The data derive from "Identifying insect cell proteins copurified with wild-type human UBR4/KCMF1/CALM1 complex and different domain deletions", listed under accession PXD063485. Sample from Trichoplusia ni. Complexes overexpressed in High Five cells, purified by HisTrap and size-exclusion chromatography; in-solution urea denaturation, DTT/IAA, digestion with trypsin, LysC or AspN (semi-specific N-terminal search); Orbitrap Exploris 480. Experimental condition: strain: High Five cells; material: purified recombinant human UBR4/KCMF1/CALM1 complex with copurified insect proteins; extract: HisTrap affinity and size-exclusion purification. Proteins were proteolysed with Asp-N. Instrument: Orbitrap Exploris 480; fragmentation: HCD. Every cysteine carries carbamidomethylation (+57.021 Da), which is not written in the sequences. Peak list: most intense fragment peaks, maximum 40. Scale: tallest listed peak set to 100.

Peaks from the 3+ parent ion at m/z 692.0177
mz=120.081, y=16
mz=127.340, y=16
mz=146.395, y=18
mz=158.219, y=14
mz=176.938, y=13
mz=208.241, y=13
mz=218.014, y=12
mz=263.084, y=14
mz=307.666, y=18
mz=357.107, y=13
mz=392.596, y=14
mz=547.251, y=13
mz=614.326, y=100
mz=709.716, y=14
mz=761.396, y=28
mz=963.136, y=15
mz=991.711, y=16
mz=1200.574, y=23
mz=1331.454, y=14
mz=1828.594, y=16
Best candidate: DGVACRAIIDELFPAAAER
Match probability: 60%
Ions assigned: 614.326 (y6) | 761.396 (y7) | 1200.574 (b11) | 307.666 (y6 2+) | 120.081 (immonium F)